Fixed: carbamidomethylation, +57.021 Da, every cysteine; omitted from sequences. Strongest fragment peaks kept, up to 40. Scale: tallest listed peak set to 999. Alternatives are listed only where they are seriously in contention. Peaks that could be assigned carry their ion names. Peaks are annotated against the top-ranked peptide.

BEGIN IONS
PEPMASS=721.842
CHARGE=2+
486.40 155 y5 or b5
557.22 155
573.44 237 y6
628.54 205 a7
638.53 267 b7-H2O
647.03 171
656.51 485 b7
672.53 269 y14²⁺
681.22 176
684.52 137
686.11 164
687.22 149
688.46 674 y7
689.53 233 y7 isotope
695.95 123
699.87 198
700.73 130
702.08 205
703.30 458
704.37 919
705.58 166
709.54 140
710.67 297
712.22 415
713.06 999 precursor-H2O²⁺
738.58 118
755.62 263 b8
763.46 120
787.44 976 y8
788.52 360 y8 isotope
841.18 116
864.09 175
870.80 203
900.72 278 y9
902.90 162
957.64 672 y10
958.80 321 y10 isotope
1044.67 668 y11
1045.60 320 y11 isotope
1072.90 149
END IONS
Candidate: VGELSGIVDSDSGAH
Match probability: 99%
Molecular formula: C59H95N17O25 | Share of listed intensity explained: 59% | Bond coverage: 7 of 14 | Organism: Selaginella moellendorffii | Termini: one end was not made by the enzyme

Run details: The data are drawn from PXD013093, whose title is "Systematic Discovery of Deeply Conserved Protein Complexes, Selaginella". The analysed material came from Selaginella moellendorffii. The sample: run type: fraction series; material: green tissue; extract: native protein extract, size exclusion chromatography; fraction: SEC fraction 30. Digestion protease: trypsin. The experiment used Orbitrap Fusion Lumos as its mass spectrometer. MS2 resolution: low (0.5 m/z tolerance).